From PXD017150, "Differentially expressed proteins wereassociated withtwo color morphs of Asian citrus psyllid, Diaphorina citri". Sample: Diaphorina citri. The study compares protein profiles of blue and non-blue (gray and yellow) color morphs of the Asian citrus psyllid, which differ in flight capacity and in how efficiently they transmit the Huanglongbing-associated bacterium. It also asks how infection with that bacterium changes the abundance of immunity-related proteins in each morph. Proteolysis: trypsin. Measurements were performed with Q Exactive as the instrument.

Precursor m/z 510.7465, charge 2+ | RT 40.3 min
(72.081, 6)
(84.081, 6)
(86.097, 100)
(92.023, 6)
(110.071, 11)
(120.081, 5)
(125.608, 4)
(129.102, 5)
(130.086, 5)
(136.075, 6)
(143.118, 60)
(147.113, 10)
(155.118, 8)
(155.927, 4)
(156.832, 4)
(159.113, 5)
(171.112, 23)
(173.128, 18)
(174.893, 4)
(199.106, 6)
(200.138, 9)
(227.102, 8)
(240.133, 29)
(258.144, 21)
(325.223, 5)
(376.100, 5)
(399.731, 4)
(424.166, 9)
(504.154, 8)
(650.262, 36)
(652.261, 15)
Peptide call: GLSIPEC[Methylthio]QK [99%]
Monoisotopic mass: 1019.4780 Da
Precursor mass error: +0.4 ppm
Intensity explained: 75%
Bonds covered: 5 of 8
Precursor neutral mass: 1019.478 Da
Annotation:
mz,ion
84.081,Imm-K-NH3
86.097,Imm-L/I
129.102,y1-H2O
130.086,y1-NH3
143.118,a2
147.113,y1
171.112,b2
199.106,int(PE-CO)
227.102,int(PE)
240.133,b3-H2O
258.144,b3
376.100,int(PEC[Methylthio])
424.166,y3
504.154,int(PEC[Methylthio]Q)
650.262,y5